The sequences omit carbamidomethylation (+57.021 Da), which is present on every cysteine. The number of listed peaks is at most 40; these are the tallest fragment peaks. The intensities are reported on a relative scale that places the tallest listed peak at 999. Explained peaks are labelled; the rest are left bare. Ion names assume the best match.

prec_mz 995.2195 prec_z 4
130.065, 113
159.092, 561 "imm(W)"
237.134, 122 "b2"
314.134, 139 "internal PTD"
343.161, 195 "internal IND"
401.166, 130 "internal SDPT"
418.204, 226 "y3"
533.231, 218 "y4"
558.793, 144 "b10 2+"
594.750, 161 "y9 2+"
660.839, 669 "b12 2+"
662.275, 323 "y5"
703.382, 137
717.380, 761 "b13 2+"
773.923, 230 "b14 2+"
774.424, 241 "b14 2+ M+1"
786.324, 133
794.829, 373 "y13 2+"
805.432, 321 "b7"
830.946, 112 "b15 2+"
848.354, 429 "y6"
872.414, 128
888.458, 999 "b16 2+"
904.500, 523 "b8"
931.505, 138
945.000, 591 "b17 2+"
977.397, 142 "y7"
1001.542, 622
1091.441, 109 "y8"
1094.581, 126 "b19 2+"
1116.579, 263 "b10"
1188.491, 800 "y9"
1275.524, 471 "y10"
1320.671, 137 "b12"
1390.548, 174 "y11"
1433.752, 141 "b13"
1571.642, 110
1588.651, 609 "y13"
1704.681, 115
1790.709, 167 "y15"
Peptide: HVVRPTDVPDFGLINDLLWSDPTDSPNEWEDNER, probability 99%
Elemental formula: C175H257N47O60
Calculated monoisotopic mass: 3976.8504 Da
Precursor error: -0.4 ppm
Bonds covered: 21 of 33
Source protein: Serine/threonine-protein phosphatase PP-Z1 (PPZ1, P26570)
Neutral mass: 3976.849 Da

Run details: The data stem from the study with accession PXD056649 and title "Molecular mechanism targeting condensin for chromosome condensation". The analysed material came from Saccharomyces cerevisiae. Recorded for this sample: material: recombinant full-length Sgo1 with condensin holo-complex; treatment: BS3 crosslinking; extract: gel band, GluC then trypsin digest. Enzymatic digestion was performed using trypsin. Run on Orbitrap Fusion Lumos.